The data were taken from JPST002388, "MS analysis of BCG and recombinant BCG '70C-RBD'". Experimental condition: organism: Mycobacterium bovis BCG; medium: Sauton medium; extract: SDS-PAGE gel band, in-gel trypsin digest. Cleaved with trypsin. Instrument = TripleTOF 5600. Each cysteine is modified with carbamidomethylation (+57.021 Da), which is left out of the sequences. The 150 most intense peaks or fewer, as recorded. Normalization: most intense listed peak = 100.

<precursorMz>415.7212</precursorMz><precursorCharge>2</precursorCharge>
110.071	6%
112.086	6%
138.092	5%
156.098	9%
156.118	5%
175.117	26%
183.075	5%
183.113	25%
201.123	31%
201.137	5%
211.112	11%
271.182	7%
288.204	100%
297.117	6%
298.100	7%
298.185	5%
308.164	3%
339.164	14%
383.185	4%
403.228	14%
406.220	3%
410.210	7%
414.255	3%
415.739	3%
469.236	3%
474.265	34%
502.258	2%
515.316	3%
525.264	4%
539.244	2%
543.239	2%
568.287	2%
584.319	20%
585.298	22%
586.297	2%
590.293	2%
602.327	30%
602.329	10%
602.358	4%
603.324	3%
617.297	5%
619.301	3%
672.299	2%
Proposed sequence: EVQADIR (prob. 99%)
Chemical formula: C34H59N11O13; Precursor error: -1.8 ppm; Explained intensity: 68%; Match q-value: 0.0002
Assignments:
* 112.09 = imm. R-NH3
* 175.12 = y1
* 201.12 = a2
* 211.11 = b2-H2O
* 288.20 = y2
* 339.16 = b3-H2O
* 403.23 = y3
* 410.21 = b4-H2O
* 474.27 = y4
* 543.24 = b5
* 584.32 = y5-H2O
* 585.30 = y5-NH3
* 586.30 = y5-NH3 isotope
* 602.33 = y5